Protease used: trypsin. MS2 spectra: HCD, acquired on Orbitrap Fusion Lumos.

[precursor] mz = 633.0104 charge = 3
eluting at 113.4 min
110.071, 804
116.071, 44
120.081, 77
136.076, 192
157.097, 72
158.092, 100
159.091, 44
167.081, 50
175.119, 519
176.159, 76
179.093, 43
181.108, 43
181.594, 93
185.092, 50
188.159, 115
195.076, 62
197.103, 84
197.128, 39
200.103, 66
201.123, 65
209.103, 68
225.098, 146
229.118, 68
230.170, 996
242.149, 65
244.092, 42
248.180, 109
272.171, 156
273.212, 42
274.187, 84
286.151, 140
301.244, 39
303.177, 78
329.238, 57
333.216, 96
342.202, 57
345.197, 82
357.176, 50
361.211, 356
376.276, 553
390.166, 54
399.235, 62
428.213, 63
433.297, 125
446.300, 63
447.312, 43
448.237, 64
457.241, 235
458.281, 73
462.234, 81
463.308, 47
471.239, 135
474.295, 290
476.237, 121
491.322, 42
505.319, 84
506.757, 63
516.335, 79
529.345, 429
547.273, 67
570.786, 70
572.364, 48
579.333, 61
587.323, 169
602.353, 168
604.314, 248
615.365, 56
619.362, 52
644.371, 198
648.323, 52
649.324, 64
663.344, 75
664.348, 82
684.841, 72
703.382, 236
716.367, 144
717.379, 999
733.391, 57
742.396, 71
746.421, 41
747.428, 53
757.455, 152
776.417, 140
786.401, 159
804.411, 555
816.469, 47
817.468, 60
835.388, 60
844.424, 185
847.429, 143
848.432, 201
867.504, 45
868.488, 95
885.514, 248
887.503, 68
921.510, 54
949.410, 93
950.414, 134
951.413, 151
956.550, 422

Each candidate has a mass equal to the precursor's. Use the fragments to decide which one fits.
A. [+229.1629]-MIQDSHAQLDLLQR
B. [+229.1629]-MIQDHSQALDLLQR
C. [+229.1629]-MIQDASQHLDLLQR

Select A ([+229.1629]-MIQDSHAQLDLLQR). In terms of matched b and y ions, the counts are 16 for A, 13 for B and 11 for C.

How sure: almost certain, 99%
Fragment ions: 717.379 is b4, 230.170 is tag ion, 110.071 is immonium H, 804.411 is b5, 175.119 is y1, 529.345 is y4, 956.550 is y8, 361.211 is b1, 474.295 is b2, 885.514 is y7, 644.371 is y5, 602.353 is b3, 786.401 is b5-H2O, 757.455 is y6, 225.098 is internal-SH, 286.151 is y2-NH3, 776.417 is a5, 471.239 is b6++, 158.092 is y1-NH3, 333.216 is a1, 868.488 is y7-NH3, 197.103 is internal-SH-CO, 462.234 is b6-H2O++, 303.177 is y2, 684.841 is b10++, 570.786 is b8++, 229.118 is internal-LD, 209.103 is internal-HA, 200.103 is internal-AQ, 242.149 is internal-IQ, 201.123 is internal-LD-CO, 428.213 is internal-AQLD, 446.300 is a2, 506.757 is b7++, 399.235 is y3-NH3, 342.202 is internal-LDL, 357.176 is internal-IQD, 867.504 is y7-H2O, 181.108 is internal-HA-CO, 244.092 is internal-QD